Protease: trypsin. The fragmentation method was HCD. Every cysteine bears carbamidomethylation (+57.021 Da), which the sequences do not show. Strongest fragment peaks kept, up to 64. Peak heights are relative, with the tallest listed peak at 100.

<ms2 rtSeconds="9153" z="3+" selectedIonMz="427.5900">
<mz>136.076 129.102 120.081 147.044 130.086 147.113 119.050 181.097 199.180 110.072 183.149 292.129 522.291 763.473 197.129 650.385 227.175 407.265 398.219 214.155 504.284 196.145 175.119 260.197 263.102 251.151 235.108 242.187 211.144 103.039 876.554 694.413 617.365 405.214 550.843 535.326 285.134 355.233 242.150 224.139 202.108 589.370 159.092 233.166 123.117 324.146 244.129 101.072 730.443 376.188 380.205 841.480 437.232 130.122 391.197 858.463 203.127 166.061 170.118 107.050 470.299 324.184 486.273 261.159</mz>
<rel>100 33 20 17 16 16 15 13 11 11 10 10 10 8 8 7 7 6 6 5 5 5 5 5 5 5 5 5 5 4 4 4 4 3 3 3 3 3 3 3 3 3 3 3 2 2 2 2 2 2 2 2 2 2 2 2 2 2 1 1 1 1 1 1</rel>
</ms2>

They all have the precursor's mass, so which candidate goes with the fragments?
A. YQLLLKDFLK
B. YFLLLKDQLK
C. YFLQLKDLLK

A. Counting the matched b and y ions gives 9 for A, 3 for B and 2 for C.

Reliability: 0.90
Peaks accounted for:
mz,ion
136.076,Imm-Y
129.102,y(1)-H2O
120.081,Imm-F
130.086,y(1)-NH3
147.113,y(1)
199.180,internal LL-CO
292.129,b(2)
522.291,y(4)
763.473,y(6)
650.385,y(5)
227.175,internal LL
407.265,y(3)
214.155,internal QL-CO
504.284,y(4)-H2O
260.197,y(2)
263.102,internal DF
235.108,internal DF-CO
242.187,y(2)-H2O
876.554,y(7)
405.214,b(3)
550.843,y(9)-NH3^2
355.233,internal QLL
242.150,internal QL
233.166,internal FL-CO
244.129,internal KD
101.072,Imm-Q
376.188,internal DFL
391.197,internal KDF
470.299,internal LLKD
261.159,internal FL